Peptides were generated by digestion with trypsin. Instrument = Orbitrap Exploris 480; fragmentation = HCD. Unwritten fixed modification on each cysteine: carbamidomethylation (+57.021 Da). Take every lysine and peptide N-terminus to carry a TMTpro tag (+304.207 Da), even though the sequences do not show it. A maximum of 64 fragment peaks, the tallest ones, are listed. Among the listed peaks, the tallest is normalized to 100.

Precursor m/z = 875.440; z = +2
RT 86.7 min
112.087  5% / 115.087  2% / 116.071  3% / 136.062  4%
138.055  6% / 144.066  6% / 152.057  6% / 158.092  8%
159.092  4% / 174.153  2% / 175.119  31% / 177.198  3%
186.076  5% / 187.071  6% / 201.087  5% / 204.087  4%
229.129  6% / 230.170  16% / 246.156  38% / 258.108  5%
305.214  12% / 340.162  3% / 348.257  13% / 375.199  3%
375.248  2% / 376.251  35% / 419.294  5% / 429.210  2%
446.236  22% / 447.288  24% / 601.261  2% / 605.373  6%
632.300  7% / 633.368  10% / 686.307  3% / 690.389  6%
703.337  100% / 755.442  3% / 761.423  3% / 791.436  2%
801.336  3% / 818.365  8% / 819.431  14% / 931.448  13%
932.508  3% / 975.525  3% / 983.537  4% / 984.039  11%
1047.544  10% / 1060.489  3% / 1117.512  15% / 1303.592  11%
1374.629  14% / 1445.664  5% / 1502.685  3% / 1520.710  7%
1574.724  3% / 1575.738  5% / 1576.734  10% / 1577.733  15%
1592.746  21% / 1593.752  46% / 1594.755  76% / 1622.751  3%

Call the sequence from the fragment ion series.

A neutral mass of 1748.865 Da follows from the precursor at m/z 875.440 with charge 2+.

For the y series, read from the C-terminus and start from water plus a proton (19.018):
y1 175.119: +156.101 = R
y2 246.156: +71.037 = A
y3 375.199: +129.043 = E
y4 446.236: +71.037 = A
y 632.300: +186.064 = a gap that may be W, or A + D, or E + G (this step gives no order)
y 703.337: +71.037 = A
y 818.365: +115.028 = D
y 931.448: +113.083 = L/I
y 1060.489: +129.041 = E
y 1117.512: +57.023 = G
y 1303.592: +186.080 = W
y 1374.629: +71.037 = A
Delta (MH+ - last y): 375.24 = A with the terminal +304.21

b ladder, starting at 1.007 for a proton, read from the N-terminus:
b1 376.251: +375.244 = A with the terminal +304.21
b2 447.288: +71.037 = A
b3 633.368: +186.080 = W
b4 690.389: +57.021 = G
b5 819.431: +129.042 = E
b6 932.508: +113.077 = L/I
b7 1047.544: +115.036 = D

From these steps alone: AAWGELDA{186.064}AEAR. Mass does not tell L from I, so L stands for either.

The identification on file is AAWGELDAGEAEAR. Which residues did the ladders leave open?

186.064 Da is GE, whose residues add up to 186.064.
Whole peptide: calculated 1748.865 Da, measured 1748.865.

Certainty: 99%
Interpreted peaks: 112.087 is immonium R-NH3; 158.092 is y1-NH3; 159.092 is immonium W; 175.119 is y1; 187.071 is internal GE; 201.087 is internal EA; 229.129 is y2-NH3; 246.156 is y2; 258.108 is internal AGE; 305.214 is tag ion; 348.257 is a1; 375.199 is y3; 376.251 is b1; 419.294 is a2; 429.210 is y4-NH3; 446.236 is y4; 447.288 is b2; 605.373 is a3; 632.300 is y6; 633.368 is b3; 686.307 is y7-NH3; 690.389 is b4; 703.337 is y7; 791.436 is a5; 801.336 is y8-NH3; 818.365 is y8; 819.431 is b5; 931.448 is y9; 932.508 is b6; 1047.544 is b7; 1060.489 is y10; 1117.512 is y11; 1303.592 is y12; 1374.629 is y13